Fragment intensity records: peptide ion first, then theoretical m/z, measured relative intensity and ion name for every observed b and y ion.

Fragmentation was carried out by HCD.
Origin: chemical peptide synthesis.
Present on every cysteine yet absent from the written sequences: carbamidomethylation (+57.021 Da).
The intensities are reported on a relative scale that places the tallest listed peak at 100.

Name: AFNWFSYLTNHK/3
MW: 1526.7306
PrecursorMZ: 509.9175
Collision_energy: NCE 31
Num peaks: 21
147.113 7 y1
219.113 38 b2
250.135 3 y4^2
284.172 21 y2
306.677 5 y5^2
333.156 12 b3
388.208 6 y6^2
398.215 16 y3
431.725 9 y7^2
499.262 61 y4
505.259 16 y8^2
519.235 5 b4
598.298 19 y9^2
612.346 50 y5
655.320 20 y10^2
666.303 1 b5
728.854 6 y11^2
775.410 36 y6
862.442 100 y7
1009.510 84 y8
1195.589 5 y9

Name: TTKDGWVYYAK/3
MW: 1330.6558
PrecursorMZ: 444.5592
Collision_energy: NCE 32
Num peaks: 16
147.113 51 y1
203.103 10 b2
218.150 74 y2
272.642 8 y4^2
345.166 6 b6^2
381.213 55 y3
446.225 5 b4
544.277 100 y4
565.287 8 y9^2
615.811 3 y10^2
643.345 25 y5
689.325 25 b6
788.394 6 b7
829.424 2 y6
886.446 5 y7
1001.473 12 y8

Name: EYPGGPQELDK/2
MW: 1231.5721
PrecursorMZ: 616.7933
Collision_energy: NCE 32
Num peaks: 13
147.113 4 y1
262.140 4 y2
293.113 4 b2
365.193 1 y6^2
375.224 3 y3
393.703 1 y7^2
470.740 100 y9^2
504.266 3 y4
552.272 2 y10^2
729.378 7 y6
786.399 12 y7
843.421 32 y8
940.473 33 y9

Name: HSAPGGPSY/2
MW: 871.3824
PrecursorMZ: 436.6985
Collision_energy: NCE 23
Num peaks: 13
182.081 60 y1
225.098 5 b2
254.119 4 b6^2
269.113 3 y2
296.135 10 b3
302.646 19 b7^2
346.162 23 b8^2
366.166 26 y3
423.187 5 y4
450.210 10 b5
507.231 100 b6
577.262 7 y6
691.316 68 b8

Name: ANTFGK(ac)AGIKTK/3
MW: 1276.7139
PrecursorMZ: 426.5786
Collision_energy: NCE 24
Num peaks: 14
147.113 3 y1
186.087 34 b2
248.160 9 y2
287.135 8 b3
376.255 9 y3
394.255 12 y7^2
422.766 83 y8^2
496.300 71 y9^2
546.361 19 y5
546.824 100 y10^2
603.846 19 y11^2
617.398 29 y6
787.504 3 y7
844.525 28 y8

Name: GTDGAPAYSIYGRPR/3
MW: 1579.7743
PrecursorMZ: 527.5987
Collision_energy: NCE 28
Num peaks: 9
159.076 8 b2
274.103 2 b3
402.162 4 b5
506.272 4 y8^2
541.791 3 y9^2
590.317 100 y10^2
625.836 7 y11^2
654.346 36 y12^2
711.860 63 y13^2

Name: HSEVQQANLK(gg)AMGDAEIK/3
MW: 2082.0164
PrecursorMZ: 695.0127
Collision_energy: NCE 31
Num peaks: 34
147.113 19 y1
225.098 14 b2
260.197 25 y2
291.138 12 b5^2
354.141 10 b3
355.167 16 b6^2
389.239 5 y3
390.685 9 b7^2
447.707 3 b8^2
453.209 25 b4
460.277 17 y4
504.249 8 b9^2
538.774 14 y9^2
575.304 4 y5
581.268 33 b5
595.316 14 y10^2
625.318 5 b10^2
632.325 33 y6
652.337 6 y11^2
687.856 3 y12^2
709.326 27 b6
726.357 2 b12^2
763.365 50 y7
780.363 25 b7
834.403 100 y8
847.899 2 b15^2
894.406 37 b8
912.421 5 b16^2
973.486 3 y17^2
1007.490 32 b9
1076.541 28 y9
1189.625 8 y10
1303.667 6 y11
1374.705 2 y12

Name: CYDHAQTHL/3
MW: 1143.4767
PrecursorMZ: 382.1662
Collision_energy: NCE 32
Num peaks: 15
132.102 42 y1
269.161 100 y2
288.597 15 b4^2
353.685 65 y6^2
370.208 55 y3
411.199 53 y7^2
439.128 10 b3
492.730 14 y8^2
498.267 16 y4
569.304 70 y5
576.187 13 b4
647.224 18 b5
706.363 15 y6
775.283 6 b6
821.390 8 y7

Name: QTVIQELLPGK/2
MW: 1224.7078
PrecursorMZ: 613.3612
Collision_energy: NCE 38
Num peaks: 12
147.113 10 y1
204.134 18 y2
230.114 8 b2
301.187 100 y3
329.182 5 b3
414.271 12 y4
442.266 2 b4
527.355 3 y5
656.398 5 y6
784.456 5 y7
897.540 3 y8
996.609 1 y9

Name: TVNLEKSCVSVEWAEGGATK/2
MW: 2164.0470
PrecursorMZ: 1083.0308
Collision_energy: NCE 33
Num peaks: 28
147.113 14 y1
201.123 34 b2
248.160 24 y2
315.166 100 b3
319.198 8 y3
376.219 15 y4
428.250 40 b4
433.241 69 y5
557.293 21 b5
562.283 42 y6
633.320 58 y7
772.420 18 b7
804.888 32 y15^2
819.400 53 y8
869.409 9 y16^2
925.951 7 y17^2
932.451 8 b8
948.442 49 y9
982.973 34 y18^2
1031.519 8 b9
1032.507 6 y19^2
1047.510 20 y10
1134.543 66 y11
1233.611 29 y12
1346.662 6 b12
1393.642 32 y13
1480.674 52 y14
1608.769 23 y15

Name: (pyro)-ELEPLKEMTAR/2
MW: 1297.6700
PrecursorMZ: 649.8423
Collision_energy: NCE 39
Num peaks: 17
175.119 43 y1
225.123 20 b2
246.156 11 y2
347.204 17 y3
354.166 13 b3
368.195 18 y6^2
424.737 7 y7^2
451.219 10 b4
473.263 36 y8^2
478.244 57 y4
564.303 1 b5
607.287 98 y5
735.382 100 y6
821.440 3 b7
848.466 40 y7
945.519 51 y8
1074.561 2 y9